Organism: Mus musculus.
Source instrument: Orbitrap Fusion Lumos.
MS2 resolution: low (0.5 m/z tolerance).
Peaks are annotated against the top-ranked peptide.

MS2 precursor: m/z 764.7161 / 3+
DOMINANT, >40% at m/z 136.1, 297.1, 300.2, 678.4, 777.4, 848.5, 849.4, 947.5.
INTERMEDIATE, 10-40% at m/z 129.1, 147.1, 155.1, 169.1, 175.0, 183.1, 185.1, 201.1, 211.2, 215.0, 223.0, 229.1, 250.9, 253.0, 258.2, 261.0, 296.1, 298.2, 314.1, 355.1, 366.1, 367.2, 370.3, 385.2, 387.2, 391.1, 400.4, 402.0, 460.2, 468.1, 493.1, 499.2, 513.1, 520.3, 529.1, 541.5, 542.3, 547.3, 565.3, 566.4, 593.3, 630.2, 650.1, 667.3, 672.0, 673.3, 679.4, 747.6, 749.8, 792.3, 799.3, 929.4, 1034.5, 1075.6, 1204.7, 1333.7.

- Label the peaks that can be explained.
  175.0: y(1) +R, 565.3: y(5), 678.4: y(6) +I, 777.4: y(7) +V, 848.5: y(8) +A, 947.5: y(9) +V, 1075.6: y(10) +Q, 1204.7: y(11) +E, 1333.7: y(12) +E, 667.3: y(12)²⁺, 169.1: b(2) +(-nh3)-QG, 297.1: b(3) +Q, 460.2: b(4) +Y, 673.3: b(12)²⁺, 385.2: y(4)-NH3, 547.3: y(5)-H2O or b(5), 136.1: immonium Y, 679.4: y(6) iso1, 849.4: y(8) iso1

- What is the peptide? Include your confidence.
    (-nh3)-QGQYSPMAIEEQVAVIYAGVR | 0.99

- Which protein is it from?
  ATP synthase F(1) complex subunit alpha, mitochondrial (Atp5f1a, Q03265), residues 473 to 493.